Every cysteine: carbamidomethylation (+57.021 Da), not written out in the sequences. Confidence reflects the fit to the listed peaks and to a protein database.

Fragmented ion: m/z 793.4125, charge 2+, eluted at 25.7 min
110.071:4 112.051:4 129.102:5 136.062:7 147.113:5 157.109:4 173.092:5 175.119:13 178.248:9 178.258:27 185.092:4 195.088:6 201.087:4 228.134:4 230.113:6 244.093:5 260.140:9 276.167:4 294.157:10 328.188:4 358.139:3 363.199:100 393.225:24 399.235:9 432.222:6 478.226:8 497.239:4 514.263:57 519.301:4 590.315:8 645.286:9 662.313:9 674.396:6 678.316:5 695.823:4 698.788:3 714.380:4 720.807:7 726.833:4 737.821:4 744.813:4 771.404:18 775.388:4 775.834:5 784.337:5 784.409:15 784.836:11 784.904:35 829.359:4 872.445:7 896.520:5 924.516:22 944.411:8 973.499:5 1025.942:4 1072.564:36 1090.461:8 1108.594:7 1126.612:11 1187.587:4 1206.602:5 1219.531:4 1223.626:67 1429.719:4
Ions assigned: y1 at 175.119 | y2 at 276.167 | y3 at 363.199 | y4 at 478.226 | y6 at 662.313 | y7 at 775.388 | y8 at 872.445 | y9 at 973.499 | y10 at 1072.564 | y11 at 1187.587 | y13 at 1429.719 | b3 at 399.235 | b4 at 514.263 | b6 at 714.380 | b8 at 924.516 | b10 at 1108.594 | b11 at 1223.626 | y1-18 at 157.109 | y6-17 at 645.286 | b4-17 at 497.239 | b11-17 at 1206.602 | a8 at 896.520 | precursor-18(2+) at 784.409 | precursor-17(2+) at 784.904 | PS internal at 185.092
Match: RIEDVTPIPSDSTR
ID confidence: 99%
Chemical formula: C66H112N20O25 | Calculated mass: 1584.8107 Da | Precursor error: -0.2 ppm | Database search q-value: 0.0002 | Source protein: Small ribosomal subunit protein uS11 (RPS14, P62263) | Termini: one end was not made by the enzyme | Stretches of unproven order: I2-E3, P9-S10

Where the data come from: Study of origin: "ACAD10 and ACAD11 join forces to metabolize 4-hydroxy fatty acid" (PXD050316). This one is from Homo sapiens. Recorded for this sample: material: cell lysate affinity pull-down; extract: anti-HA pull-down. enzyme=trypsin. How were the spectra acquired? On Orbitrap Fusion Lumos, using HCD.